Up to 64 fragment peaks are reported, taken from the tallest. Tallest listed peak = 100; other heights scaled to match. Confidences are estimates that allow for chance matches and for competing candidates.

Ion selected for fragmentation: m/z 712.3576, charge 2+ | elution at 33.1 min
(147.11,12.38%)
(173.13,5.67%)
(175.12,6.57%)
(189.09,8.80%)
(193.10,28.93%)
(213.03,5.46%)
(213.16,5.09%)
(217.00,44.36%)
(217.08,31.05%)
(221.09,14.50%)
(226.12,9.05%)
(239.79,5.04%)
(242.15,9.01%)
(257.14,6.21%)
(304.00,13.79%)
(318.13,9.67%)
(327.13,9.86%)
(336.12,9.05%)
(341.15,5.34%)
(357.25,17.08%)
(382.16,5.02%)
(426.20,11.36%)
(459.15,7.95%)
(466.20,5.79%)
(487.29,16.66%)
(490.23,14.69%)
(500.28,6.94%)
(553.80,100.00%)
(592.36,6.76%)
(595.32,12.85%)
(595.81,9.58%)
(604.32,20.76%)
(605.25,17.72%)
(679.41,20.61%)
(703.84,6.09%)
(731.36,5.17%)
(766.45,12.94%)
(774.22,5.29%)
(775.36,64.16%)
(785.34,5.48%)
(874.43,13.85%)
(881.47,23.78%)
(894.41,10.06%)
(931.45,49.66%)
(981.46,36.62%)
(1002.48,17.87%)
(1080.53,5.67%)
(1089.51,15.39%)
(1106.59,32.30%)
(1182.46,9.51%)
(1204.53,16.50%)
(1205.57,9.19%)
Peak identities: [(147.11, "y1 +K"), (357.25, "y3 +PL"), (679.41, "y7"), (766.45, "y8 +S"), (881.47, "y9 +D"), (1106.59, "y11 +PQ"), (553.80, "y11^2"), (604.32, "y12^2 +T"), (217.08, "b2 +SE"), (318.13, "b3 +T"), (595.32, "y12-H2O^2"), (595.81, "y12-NH3^2"), (189.09, "a2"), (703.84, "precursor-NH3^2"), (226.12, "internal GPA"), (341.15, "internal PQD")]
ID: SETPQDSPGPAPLK
ID confidence: 0.99
Chemical formula: C61H98N16O23; Theoretical neutral mass: 1422.6991 Da; Intensity explained: 39%; Backbone bonds with an ion: 7 of 13; Organism: Bos taurus; Precursor neutral mass: 1422.701 Da
Further peaks fit a co-eluting peptide: GDATVSYEDPATAK, 2+, precursor 712.83. Ions: y5 487.29, y7 731.36, y9 981.46, y10 1080.53

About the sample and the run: Organism(s): Bos taurus. Tissue homogenised with beads, protein extracted and digested with the PreOmics iST kit; peptides in 3% acetonitrile/0.1% formic acid analysed by label-free nanoLC-MS/MS on an M-Class UPLC coupled to a Q Exactive HF-X; MaxQuant/Andromeda search. Sample conditions: material: hypothalamic arcuate nucleus. Proteins were digested with trypsin. Tandem mass spectra were obtained by HCD.